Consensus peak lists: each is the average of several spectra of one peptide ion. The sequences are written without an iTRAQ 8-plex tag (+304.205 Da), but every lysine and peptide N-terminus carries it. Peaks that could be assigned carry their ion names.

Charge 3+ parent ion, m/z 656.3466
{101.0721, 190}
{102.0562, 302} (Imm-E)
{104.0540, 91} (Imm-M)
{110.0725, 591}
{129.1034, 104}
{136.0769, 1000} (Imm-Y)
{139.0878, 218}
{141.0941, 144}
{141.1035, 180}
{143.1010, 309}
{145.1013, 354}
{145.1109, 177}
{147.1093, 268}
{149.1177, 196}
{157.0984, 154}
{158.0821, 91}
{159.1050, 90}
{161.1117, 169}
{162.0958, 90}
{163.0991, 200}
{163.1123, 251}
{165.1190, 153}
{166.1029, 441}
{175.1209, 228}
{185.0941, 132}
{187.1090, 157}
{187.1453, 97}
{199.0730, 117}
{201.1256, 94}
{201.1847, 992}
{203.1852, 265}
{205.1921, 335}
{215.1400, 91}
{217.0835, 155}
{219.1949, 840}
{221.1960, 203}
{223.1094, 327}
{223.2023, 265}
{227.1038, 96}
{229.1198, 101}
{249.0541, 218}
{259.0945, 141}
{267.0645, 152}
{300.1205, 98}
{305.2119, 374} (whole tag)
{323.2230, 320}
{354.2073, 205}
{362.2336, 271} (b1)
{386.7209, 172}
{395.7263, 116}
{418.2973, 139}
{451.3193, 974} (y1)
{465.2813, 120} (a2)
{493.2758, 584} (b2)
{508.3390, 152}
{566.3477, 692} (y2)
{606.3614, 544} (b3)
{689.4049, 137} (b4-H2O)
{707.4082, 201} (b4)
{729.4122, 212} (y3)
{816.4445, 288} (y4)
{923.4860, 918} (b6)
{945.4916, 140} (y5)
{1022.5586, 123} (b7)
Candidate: GMLTTDVESYDK [99%]
PTMs: only the fixed ones | Calculated mass: 1966.0179 Da | Cleavages seen: 10 of 11 | Protein: Low-affinity inorganic phosphate transporter PitA (pitA, P0AFJ7) | Protein positions: 320-331

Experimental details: Sample: Escherichia coli. Acquired with HCD fragmentation.